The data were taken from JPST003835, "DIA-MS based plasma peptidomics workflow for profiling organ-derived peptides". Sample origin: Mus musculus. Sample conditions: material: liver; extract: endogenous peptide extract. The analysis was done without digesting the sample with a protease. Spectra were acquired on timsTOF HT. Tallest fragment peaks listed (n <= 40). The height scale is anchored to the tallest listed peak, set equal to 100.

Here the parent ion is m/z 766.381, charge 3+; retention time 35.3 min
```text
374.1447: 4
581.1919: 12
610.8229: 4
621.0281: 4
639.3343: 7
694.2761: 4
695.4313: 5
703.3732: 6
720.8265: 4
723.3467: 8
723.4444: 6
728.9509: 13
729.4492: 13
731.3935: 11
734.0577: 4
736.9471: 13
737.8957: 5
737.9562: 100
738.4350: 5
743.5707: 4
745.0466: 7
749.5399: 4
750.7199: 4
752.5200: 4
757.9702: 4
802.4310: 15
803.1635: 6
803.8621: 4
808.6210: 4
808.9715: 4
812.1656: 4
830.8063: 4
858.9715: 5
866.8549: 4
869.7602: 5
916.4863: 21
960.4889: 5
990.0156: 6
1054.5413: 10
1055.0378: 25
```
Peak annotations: 723.3467 = y8, 610.8229 = y13^2, 639.3343 = y14^2 +G, 731.3935 = y16^2 +AL, 802.4310 = y18^2 +AA, 858.9715 = y19^2 +L, 916.4863 = y20^2 +D, 990.0156 = y21^2 +F, 1054.5413 = y22^2 +E, 581.1919 = b4, 694.2761 = b5 +L, 745.0466 = p-CH4SO^3
Plausible peptides: {"(ac)-M(ox)EFDLAAALGPGSKKPEGAGHVG": "90%"}
PTMs: acetylation on the N-terminus and oxidation on M1
Chemical formula: C100H157N27O33S
Intensity explained: 29%
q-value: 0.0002
Order not fixed by the main ion series: A8-L9, P11-K15, P16-G23